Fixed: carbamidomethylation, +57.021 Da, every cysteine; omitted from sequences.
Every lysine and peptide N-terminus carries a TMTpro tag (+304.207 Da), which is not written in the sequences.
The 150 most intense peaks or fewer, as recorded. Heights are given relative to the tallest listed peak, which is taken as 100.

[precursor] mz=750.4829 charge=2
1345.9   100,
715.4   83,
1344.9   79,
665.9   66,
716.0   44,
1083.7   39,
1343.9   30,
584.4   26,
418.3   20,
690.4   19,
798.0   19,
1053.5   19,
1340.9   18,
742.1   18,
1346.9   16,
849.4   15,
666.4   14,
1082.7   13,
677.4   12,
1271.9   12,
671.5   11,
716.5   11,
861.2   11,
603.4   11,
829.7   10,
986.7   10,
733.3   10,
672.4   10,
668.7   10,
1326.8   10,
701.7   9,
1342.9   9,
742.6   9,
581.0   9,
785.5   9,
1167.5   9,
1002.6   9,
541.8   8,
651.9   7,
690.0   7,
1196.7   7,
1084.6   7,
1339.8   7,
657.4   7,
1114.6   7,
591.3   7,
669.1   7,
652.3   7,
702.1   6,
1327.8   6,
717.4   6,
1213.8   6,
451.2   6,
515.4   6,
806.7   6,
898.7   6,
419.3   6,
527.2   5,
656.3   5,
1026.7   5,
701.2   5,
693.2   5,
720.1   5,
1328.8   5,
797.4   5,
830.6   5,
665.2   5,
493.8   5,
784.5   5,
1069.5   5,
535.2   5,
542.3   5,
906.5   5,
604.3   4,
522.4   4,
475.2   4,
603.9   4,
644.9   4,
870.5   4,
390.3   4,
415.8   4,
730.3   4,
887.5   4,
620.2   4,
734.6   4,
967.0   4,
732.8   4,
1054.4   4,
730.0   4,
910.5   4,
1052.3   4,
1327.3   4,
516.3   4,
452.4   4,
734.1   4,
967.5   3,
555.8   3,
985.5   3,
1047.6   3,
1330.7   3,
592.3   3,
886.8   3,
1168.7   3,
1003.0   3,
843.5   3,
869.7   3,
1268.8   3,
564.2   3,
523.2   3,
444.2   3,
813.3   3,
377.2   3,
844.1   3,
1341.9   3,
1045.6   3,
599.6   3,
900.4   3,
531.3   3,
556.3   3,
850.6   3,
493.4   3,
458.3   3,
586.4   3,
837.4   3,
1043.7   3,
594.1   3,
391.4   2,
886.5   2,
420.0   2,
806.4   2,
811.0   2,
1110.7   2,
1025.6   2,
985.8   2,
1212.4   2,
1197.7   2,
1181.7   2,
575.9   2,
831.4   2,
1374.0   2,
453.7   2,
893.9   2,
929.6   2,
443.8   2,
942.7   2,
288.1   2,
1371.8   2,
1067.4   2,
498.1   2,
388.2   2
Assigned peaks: [(458.3, "y4"), (515.4, "y5 +G"), (671.5, "y7 +GV"), (784.5, "y8 +L"), (1082.7, "y11 +GQL"), (541.8, "y11 2+"), (418.3, "b1 +L"), (603.4, "b3 +GQ"), (716.5, "b4 +L"), (829.7, "b5 +L"), (586.4, "b3-NH3"), (390.3, "a1"), (419.3, "b1 iso1"), (717.4, "b4 iso1"), (830.6, "b5 iso1")]
Proposed sequence: LGQLLGVGAVLR
Confidence: 0.90
PTMs: only the fixed ones; Elemental formula: C62[13C]7H123N17[15N]2O17; Calculated monoisotopic mass: 1498.9520 Da; Cleavages seen: 6 of 11; From protein: Ornithine cyclodeaminase (KY5_6018, A0A291QHP5); Measured neutral mass: 1498.951 Da; Order taken from the database: G2-Q3, G6-V7, A9-R12

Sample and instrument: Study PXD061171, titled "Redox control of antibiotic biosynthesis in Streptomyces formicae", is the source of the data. The sample was taken from Streptomyces formicae. Experimental condition: material: whole-cell biomass; medium: SFM agar; time: 5 days growth. Proteins were digested with trypsin. The instrument in this experiment was Orbitrap Eclipse; ions were fragmented by CID. Fragment tolerance: 0.5 m/z.